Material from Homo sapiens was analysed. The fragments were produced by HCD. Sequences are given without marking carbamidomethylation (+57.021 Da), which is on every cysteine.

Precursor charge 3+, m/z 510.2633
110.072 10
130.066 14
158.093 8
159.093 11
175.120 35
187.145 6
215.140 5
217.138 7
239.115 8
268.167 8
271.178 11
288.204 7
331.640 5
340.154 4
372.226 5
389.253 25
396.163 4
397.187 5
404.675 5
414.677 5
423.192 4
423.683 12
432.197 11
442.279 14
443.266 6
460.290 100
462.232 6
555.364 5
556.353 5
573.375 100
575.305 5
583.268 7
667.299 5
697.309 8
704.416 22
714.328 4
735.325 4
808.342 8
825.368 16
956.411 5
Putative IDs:
1) GTTHWNQMLATLR (0.99)
Matched intensity: 83% | Bond coverage: 9 of 12 | Source protein: Synaptotagmin-12 (SYT12, Q8IV01) | Location: 397-409 | Taxon: Homo sapiens | Measured neutral mass: 1527.768 Da | Residues the ladder does not order: G1-H4
Assigned peaks: [(110.072, "imm(H)"), (158.093, "y1-NH3"), (159.093, "imm(W)"), (175.120, "y1"), (187.145, "TL-CO internal"), (215.140, "TL internal"), (239.115, "TH internal"), (271.178, "y2-NH3"), (288.204, "y2"), (340.154, "b6-H2O²⁺"), (372.226, "y3-NH3"), (389.253, "y3"), (397.187, "b4"), (404.675, "b7-NH3²⁺"), (442.279, "y4-H2O"), (443.266, "y4-NH3"), (460.290, "y4"), (555.364, "y5-H2O"), (556.353, "y5-NH3"), (573.375, "y5"), (583.268, "b5"), (697.309, "b6"), (704.416, "y6"), (808.342, "b7-NH3"), (825.368, "b7"), (956.411, "b8")]